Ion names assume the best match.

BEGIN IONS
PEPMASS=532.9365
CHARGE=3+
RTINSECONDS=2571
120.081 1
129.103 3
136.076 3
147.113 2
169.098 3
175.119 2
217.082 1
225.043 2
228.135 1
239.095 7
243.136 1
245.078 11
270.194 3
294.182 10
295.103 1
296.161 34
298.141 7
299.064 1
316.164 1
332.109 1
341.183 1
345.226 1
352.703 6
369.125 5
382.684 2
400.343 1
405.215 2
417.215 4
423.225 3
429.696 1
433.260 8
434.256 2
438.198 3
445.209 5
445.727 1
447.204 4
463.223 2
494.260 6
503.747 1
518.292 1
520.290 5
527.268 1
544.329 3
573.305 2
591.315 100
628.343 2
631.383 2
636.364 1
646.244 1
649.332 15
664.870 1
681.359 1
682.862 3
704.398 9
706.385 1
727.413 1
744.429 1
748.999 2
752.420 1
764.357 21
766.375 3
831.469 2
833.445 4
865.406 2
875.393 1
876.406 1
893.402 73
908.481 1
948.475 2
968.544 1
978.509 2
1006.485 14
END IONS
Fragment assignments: 120.08 -> F immonium, 129.10 -> y1-H2O, 136.08 -> Y immonium, 147.11 -> y1, 169.10 -> internal-PA, 217.08 -> internal-SE, 243.14 -> internal-EL, 245.08 -> internal-ED, 270.19 -> b2, 294.18 -> y2, 296.16 -> y5++, 298.14 -> internal-PAE, 316.16 -> b5-H2O++, 332.11 -> internal-SED, 352.70 -> y6++, 382.68 -> b6++, 405.22 -> y3-H2O, 423.23 -> y3, 433.26 -> b3, 438.20 -> b7-H2O++, 445.21 -> internal-PAEF, 447.20 -> b7++, 494.26 -> y4, 503.75 -> b8++, 520.29 -> b4, 573.31 -> y5-H2O, 591.32 -> y5, 649.33 -> b5, 704.40 -> y6, 764.36 -> b6, 833.45 -> y7, 865.41 -> a7, 875.39 -> b7-H2O, 893.40 -> b7, 948.48 -> y8, 1006.49 -> b8
Ranked matches: {"RLYSEDELPAEFK": "almost certain, 99%"}
Chemical formula: C72H109N17O24
Share of listed intensity explained: 85%
Cleavages seen: 11 of 12
Taxon: Homo sapiens

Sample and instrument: Taxon: Homo sapiens. Which fragmentation method? HCD.